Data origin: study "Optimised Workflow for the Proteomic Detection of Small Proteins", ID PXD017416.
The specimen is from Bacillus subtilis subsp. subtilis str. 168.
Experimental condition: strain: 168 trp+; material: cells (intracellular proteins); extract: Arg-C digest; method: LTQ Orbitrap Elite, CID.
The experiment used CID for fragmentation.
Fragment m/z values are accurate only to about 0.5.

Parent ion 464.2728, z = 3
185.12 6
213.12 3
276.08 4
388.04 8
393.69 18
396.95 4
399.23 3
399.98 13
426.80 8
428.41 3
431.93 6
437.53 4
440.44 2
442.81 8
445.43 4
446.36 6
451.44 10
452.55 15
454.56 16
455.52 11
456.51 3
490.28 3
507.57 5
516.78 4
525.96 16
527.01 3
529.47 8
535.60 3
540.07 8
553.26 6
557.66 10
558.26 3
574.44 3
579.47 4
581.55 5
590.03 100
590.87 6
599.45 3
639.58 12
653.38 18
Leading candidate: LVKEENVKYIR
Confidence: 99%
Close rivals: none in contention
PTMs: none
Chemical formula: C63H107N17O18
Theoretical neutral mass: 1389.7980 Da
Error: -1.0 ppm
Explained intensity: 49%
Bond coverage: 6 of 10
Protein's organism: Bacillus subtilis
Observed mass: 1389.797 Da
Residues whose order the peaks leave open: N6-V7, Y9-R11
Peaks accounted for: 185.12 a2, 213.12 b2, 393.69 y9+++, 396.95 y6++, 426.80 y10+++, 451.44 y3, 525.96 y8++, 579.47 y4, 590.03 y9++, 599.45 b5, 639.58 y10++